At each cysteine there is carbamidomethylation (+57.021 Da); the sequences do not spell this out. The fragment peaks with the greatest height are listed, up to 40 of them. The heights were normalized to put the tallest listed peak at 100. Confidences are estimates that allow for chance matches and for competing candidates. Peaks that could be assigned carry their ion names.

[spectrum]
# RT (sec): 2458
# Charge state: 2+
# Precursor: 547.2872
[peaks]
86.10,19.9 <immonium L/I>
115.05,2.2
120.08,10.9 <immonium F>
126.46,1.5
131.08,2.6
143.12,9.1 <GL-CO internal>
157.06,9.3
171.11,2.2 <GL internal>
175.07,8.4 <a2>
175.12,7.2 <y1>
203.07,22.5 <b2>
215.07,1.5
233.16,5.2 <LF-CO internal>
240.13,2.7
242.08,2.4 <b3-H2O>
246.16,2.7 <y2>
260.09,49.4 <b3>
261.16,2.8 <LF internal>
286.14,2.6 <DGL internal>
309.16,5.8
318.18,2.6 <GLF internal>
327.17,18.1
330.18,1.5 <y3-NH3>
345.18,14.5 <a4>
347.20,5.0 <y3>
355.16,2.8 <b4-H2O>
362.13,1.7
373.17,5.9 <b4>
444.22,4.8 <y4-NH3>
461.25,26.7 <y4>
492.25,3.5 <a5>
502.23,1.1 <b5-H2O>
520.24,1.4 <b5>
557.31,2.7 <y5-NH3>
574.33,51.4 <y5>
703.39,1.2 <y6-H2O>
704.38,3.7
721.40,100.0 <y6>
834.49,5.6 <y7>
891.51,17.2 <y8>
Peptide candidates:
1. SDGLFLNTAR [99%]
Formula: C47H76N14O16
Calculated monoisotopic mass: 1092.5564 Da
Error: +3.2 ppm
Explained intensity: 89%
Protein: Isocitrate dehydrogenase [NAD] subunit 2, mitochondrial (SMACR_00855, A0A8S9A8N9)
Position in protein: 223-232
Observed mass: 1092.560 Da
Cleavage: one end was not made by the enzyme
Stretches of unproven order: S1-D2

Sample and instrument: The sample derives from Sordaria macrospora. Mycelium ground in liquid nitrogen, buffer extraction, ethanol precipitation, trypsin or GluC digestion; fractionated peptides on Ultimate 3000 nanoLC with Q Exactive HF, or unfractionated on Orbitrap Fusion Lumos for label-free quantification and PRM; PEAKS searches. Conditions of this sample: strain: R19027 (wild type); genotype: wild type; genome: PRJNA391581; material: mycelium; time: 7 days; medium: BMM liquid medium; method: trypsin digestion, pH 8. The digesting enzyme was trypsin.